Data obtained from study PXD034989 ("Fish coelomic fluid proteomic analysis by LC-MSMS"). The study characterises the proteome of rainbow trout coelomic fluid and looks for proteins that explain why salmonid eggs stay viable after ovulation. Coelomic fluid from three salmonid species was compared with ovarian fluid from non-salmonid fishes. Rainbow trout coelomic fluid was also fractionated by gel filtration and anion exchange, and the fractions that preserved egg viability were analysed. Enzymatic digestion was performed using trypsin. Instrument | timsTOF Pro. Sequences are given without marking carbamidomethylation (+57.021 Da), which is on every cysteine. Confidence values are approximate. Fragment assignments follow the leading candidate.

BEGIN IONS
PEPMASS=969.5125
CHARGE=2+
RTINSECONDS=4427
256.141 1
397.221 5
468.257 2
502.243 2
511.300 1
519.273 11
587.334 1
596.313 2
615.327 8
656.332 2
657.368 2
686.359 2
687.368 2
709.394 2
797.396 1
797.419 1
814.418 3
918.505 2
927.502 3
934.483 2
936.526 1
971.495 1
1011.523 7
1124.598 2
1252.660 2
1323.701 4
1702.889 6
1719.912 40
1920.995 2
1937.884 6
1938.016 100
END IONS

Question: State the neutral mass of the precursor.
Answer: 1937.010 Da = 2 × (m/z − 1.00728).

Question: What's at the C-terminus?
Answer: Lysine, K.

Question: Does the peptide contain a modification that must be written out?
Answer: Negative.

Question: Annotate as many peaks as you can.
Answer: 519.273 -> y5, 656.332 -> y6 +H, 1011.523 -> y9 +NIQ, 1124.598 -> y10 +I, 1252.660 -> y11 +Q, 1323.701 -> y12 +A, 1719.912 -> y15 +PWL, 502.243 -> b4, 615.327 -> b5 +L, 686.359 -> b6 +A, 814.418 -> b7 +Q, 927.502 -> b8 +I, 1702.889 -> y15-NH3, 797.396 -> b7-NH3, 587.334 -> a5, 1938.016 -> precursor, 397.221 -> internal-PWL, 468.257 -> internal-PWLA, 596.313 -> internal-PWLAQ, 709.394 -> internal-PWLAQI

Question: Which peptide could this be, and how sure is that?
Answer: AFPWLAQINIQHPSTSK
Estimated probability: 99%

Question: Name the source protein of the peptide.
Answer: C3/C5 convertase (LOC109052426, A0A9Q9ZME1, Cyprinus carpio), residues 492 to 508; number of other genes with the same peptide: 10.

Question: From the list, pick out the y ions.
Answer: y5, y6, y9, y10, y11, y12 and y15.

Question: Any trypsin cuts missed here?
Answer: Zero.